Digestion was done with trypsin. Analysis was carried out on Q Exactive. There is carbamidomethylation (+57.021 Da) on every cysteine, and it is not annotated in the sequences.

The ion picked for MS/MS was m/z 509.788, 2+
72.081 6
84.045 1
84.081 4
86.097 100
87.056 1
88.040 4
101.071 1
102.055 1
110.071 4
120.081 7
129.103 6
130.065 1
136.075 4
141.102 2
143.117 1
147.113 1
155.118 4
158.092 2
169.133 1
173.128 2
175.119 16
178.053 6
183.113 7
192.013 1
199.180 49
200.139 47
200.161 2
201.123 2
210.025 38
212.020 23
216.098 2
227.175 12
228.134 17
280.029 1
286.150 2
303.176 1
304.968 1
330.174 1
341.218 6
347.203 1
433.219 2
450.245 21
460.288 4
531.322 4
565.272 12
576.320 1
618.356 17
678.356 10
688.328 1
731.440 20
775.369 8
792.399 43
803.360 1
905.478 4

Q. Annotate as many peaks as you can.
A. 175.119 = y(1) +R, 303.176 = y(2) +Q, 450.245 = y(3) +F, 565.272 = y(4) +D, 678.356 = y(5) +I, 792.399 = y(6) +N, 905.478 = y(7) +I, 227.175 = b(2) +LI, 341.218 = b(3) +N, 158.092 = y(1)-NH3, 286.150 = y(2)-NH3, 433.219 = y(3)-NH3, 775.369 = y(6)-NH3, 199.180 = a(2), 200.139 = int IN-CO, 228.134 = int IN, 84.045 = imm Q-NH3, 86.097 = imm L/I, 87.056 = imm N, 88.040 = imm D, 101.071 = imm Q, 120.081 = imm F

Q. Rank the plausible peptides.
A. LINIDFQR (confidence 0.99)